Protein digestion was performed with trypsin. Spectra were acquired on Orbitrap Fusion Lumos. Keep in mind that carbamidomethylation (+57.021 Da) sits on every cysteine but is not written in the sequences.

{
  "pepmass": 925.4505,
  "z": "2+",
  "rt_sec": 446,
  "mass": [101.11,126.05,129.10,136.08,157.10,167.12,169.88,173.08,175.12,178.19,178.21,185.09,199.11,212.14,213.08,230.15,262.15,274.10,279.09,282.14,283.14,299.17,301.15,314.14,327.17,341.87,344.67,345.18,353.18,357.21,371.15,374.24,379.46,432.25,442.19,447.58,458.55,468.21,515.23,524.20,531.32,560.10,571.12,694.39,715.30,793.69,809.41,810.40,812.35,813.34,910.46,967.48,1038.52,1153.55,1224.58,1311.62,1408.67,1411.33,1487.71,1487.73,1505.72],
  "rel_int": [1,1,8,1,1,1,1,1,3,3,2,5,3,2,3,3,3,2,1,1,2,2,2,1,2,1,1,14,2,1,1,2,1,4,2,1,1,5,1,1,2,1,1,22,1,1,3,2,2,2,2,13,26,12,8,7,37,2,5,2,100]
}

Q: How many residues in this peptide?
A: Peptide length = 18 residues.

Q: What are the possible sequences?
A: KTDPPSADAGTDYVGISR
Confidence in the match: 0.99

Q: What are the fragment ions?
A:
101.11,a1
129.10,int VG-CO
136.08,immonium Y
157.10,int VG
175.12,y1
185.09,int PS
212.14,b2-H2O
213.08,int DP
230.15,b2
262.15,y2
274.10,int SAD
279.09,int DY
282.14,int PPS
314.14,int TDP
327.17,b3-H2O
345.18,b3
353.18,int PPSA
371.15,int PSAD
432.25,y4
442.19,int PSADA
468.21,int PPSAD
531.32,y5
694.39,y6
809.41,y7
910.46,y8
967.48,y9
1038.52,y10
1153.55,y11
1224.58,y12
1311.62,y13
1408.67,y14
1487.71,y15-H2O
1505.72,y15

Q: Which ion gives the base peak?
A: m/z 1505.72: y15, the last 15 residues (PPSADAGTDYVGISR), charge 1+.

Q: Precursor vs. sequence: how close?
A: Error in ppm: +0.6 (calculated m/z 925.4500).

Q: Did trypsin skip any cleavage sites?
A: 1 missed: after K1.